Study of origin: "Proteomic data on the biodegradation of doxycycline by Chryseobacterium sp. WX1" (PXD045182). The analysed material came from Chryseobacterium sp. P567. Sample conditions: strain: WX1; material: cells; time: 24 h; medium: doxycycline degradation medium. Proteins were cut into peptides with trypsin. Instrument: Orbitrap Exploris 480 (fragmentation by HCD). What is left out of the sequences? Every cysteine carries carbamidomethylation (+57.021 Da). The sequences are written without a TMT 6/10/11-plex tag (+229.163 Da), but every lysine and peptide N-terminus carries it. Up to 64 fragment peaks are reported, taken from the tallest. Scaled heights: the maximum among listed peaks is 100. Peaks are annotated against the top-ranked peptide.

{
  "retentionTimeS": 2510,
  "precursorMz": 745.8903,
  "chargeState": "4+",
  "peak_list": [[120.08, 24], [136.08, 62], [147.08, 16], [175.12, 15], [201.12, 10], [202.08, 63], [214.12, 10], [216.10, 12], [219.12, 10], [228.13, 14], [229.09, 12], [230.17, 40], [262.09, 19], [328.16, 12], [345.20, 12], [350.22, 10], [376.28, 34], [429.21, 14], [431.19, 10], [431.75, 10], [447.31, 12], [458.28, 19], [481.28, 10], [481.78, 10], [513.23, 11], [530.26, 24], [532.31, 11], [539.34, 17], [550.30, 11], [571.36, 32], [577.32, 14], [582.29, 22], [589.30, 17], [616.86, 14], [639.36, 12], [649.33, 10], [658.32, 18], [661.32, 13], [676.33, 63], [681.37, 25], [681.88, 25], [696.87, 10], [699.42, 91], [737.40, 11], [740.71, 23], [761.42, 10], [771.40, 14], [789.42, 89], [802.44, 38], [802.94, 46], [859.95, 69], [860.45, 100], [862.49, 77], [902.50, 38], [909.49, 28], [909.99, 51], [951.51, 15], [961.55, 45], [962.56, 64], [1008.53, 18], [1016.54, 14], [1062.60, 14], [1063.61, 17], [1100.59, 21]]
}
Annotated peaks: 175.12 (y1); 616.86 (y8++); 681.37 (y9++); 802.44 (y11++); 859.95 (y12++); 909.49 (y13++); 589.30 (b3); 676.33 (b4); 789.42 (b5); 902.50 (b6); 1016.54 (b7); 658.32 (b4-H2O); 771.40 (b5-H2O); 761.42 (a5); 230.17 (intact tag); 681.88 (y9++ iso1); 802.94 (y11++ iso1); 860.45 (y12++ iso1); 909.99 (y13++ iso1)
Candidate: ETESLLNM(+15.99)VDLEEETIEEVKR
Posterior probability: 99%
Formula: C121[13C]8H216N28[15N]2O47S; Theoretical neutral mass: 2979.5364 Da; Matched intensity: 42%; Bonds covered: 11 of 20; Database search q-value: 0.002; Source protein: Transcription termination/antitermination protein NusA (nusA, A0A1Z3W725); Observed mass: 2979.532 Da; Order not fixed by the main ion series: E1-E3, L11-E12, E14-K20